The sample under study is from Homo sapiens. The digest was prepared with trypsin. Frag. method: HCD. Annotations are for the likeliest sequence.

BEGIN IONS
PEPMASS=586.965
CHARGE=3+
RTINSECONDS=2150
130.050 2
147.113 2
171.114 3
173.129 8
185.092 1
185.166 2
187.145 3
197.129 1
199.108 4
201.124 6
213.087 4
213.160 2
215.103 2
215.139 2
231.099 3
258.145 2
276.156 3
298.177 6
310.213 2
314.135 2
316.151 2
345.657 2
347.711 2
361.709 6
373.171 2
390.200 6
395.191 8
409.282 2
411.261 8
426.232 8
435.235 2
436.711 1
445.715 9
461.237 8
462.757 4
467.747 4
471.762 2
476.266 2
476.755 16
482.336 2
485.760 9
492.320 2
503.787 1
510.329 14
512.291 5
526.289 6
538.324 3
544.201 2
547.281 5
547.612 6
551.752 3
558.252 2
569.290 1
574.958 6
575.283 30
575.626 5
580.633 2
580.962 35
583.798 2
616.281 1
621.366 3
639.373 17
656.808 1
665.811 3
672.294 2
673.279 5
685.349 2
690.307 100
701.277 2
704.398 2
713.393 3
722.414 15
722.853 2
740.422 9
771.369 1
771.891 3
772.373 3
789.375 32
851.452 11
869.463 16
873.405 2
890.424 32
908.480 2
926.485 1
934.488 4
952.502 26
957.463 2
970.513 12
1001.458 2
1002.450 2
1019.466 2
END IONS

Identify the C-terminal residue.
K (lysine).

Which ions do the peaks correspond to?
690.307: y6
580.962: p-H2O(3+)
789.375: y7
890.424: y8
575.283: y5
952.502: b9-H2O
639.373: b6
869.463: b8
722.414: b7-H2O
510.329: b5
970.513: b9
851.452: b8-H2O
740.422: b7
445.715: y8(2+)
461.237: y4
411.261: b4
173.129: internal TV-CO
395.191: y7(2+)
390.200: y3
298.177: b3
201.124: internal TV
673.279: y6-NH3
213.087: internal ET-H2O
199.108: b2
772.373: y14-NH3(2+)
665.811: y12-H2O(2+)
621.366: b6-H2O
551.752: y10-H2O(2+)
171.114: a2
538.324: internal PVLVE
231.099: internal ET
276.156: y2
771.891: y14-H2O(2+)
873.405: y8-NH3
215.103: internal VD
147.113: y1
310.213: internal PVL
213.160: internal VL
345.657: y6(2+)
409.282: internal PVLV
316.151: internal TVD
185.166: internal VL-CO
558.252: y5-NH3
672.294: y6-H2O
373.171: y3-NH3
482.336: a5
1019.466: y9
258.145: y2-H2O
492.320: b5-H2O
1001.458: y9-H2O
616.281: y11-H2O(2+)
771.369: y7-H2O
197.129: internal PV
436.711: y8-H2O(2+)

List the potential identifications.
1. TPVLVETQ(+0.98)TVDNANEK, probability 0.95

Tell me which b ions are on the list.
b2, b3, b4, b5, b6, b7, b8 and b9.